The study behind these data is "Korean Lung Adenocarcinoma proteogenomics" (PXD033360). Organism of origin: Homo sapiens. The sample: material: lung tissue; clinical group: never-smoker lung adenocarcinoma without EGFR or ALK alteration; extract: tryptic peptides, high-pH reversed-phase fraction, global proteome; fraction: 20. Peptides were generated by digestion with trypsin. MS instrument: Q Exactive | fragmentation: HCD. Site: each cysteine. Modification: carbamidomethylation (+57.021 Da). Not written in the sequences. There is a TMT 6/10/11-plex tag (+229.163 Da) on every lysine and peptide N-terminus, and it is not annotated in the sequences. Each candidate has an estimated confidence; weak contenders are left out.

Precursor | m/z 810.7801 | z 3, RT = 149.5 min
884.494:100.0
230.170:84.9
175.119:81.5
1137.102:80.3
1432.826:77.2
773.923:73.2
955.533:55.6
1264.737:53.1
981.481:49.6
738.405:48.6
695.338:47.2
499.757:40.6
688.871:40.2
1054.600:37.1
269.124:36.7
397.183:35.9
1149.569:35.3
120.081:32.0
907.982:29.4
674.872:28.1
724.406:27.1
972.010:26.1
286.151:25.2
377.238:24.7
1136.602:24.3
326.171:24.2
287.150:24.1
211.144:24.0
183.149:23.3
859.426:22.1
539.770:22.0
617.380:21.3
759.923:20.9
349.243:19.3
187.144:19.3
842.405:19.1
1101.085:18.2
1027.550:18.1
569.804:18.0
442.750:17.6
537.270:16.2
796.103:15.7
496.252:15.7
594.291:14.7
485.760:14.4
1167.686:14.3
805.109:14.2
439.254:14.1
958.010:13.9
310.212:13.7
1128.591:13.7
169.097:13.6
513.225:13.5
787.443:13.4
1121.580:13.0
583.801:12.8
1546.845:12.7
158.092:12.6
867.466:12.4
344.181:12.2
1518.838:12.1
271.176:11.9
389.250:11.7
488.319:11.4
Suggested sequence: FCGTFRPAPLVAPGNQVTLR (prob. 0.99)
Modifications: only the fixed ones | Elemental formula: C107[13C]4H177N30[15N]O28S | Theoretical neutral mass: 2429.3205 Da | Mass error: -0.8 ppm | Matched intensity: 75% | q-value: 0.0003
Identified fragments: immonium F (120.081) | y1-NH3 (158.092) | int(PA) (169.097) | y1 (175.119) | int(PL-CO) (183.149) | int(PL) (211.144) | whole tag (230.170) | int(PGN) (269.124) | y2-NH3 (271.176) | int(PLV) (310.212) | a1 (349.243) | b1 (377.238) | y3 (389.250) | int(PGNQ) (397.183) | y8^2+ (442.750) | y4 (488.319) | int(PGNQV) (496.252) | b6^2+ (499.757) | b2 (537.270) | b7-NH3^2+ (539.770) | b8^2+ (583.801) | b3 (594.291) | b10^2+ (688.871) | b4 (695.338) | b11^2+ (738.405) | b12^2+ (773.923) | y7 (787.443) | precursor-NH3^3+ (805.109) | b5 (842.405) | y8-NH3 (867.466) | y8 (884.494) | b15^2+ (907.982) | y9 (955.533) | b16^2+ (972.010) | b6-NH3 (981.481) | y19^2+ (1027.550) | y10 (1054.600) | b8-NH3 (1149.569) | y11 (1167.686) | y12 (1264.737) | y14 (1432.826) | a12 (1518.838) | b12 (1546.845)